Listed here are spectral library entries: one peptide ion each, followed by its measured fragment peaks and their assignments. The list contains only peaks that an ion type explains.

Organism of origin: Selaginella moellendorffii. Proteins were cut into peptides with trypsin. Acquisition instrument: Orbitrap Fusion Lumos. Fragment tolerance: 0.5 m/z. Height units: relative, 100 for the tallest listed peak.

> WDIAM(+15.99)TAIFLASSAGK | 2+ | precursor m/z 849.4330
520.41 = 24 "y6" / 633.51 = 40 "b5 or y7" / 780.58 = 100 "y8" / 781.67 = 25 "y8 isotope" / 840.48 = 45 "prec-H2O++" / 893.73 = 66 "y9" / 894.66 = 23 "y9 isotope" / 918.69 = 26 "b8"
964.84 = 47 "y10" / 1065.93 = 76 "y11" / 1066.88 = 39 "y11 isotope" / 1212.94 = 41 "y12" / 1213.96 = 23 "y12 isotope" / 1283.98 = 69 "y13" / 1285.00 = 28 "y13 isotope"
Posterior probability: 99%

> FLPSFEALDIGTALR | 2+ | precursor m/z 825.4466
460.50 = 3 "y4" / 517.56 = 8 "y5" / 630.67 = 4 "y6" / 686.78 = 7 "y13-H2O++" / 695.78 = 100 "y13++" / 721.62 = 2 "b6" / 745.66 = 9 "y7" / 746.60 = 2 "y7 isotope"
792.64 = 3 "b7" / 858.75 = 6 "y8" / 859.71 = 2 "y8 isotope" / 905.77 = 4 "b8" / 906.73 = 2 "b8 isotope" / 929.81 = 7 "y9" / 930.75 = 3 "y9 isotope" / 1020.73 = 3 "b9"
1021.72 = 1 "b9 isotope" / 1058.84 = 7 "y10" / 1059.84 = 2 "y10 isotope" / 1133.84 = 5 "b10" / 1134.82 = 2 "b10 isotope" / 1190.91 = 3 "b11" / 1191.87 = 2 "b11 isotope" / 1205.92 = 3 "y11"
1291.89 = 1 "b12" / 1390.03 = 7 "y13" / 1390.99 = 3 "y13 isotope"
Posterior probability: 99%

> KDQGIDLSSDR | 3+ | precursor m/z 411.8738
289.29 = 23 "y5++" / 329.30 = 17 "b6++" / 347.03 = 35 "y6++" / 377.32 = 60 "y3" / 378.32 = 14 "y3 isotope" / 385.96 = 90 "b7++" / 403.39 = 63 "y7++" / 420.46 = 43 "b8-H2O++"
429.52 = 52 "b8++" / 464.34 = 100 "y4" / 465.30 = 22 "y4 isotope" / 542.45 = 29 "b5" / 577.46 = 13 "y5" / 657.46 = 52 "b6" / 658.48 = 19 "b6 isotope" / 692.49 = 18 "y6"
770.55 = 12 "b7"
Posterior probability: 99%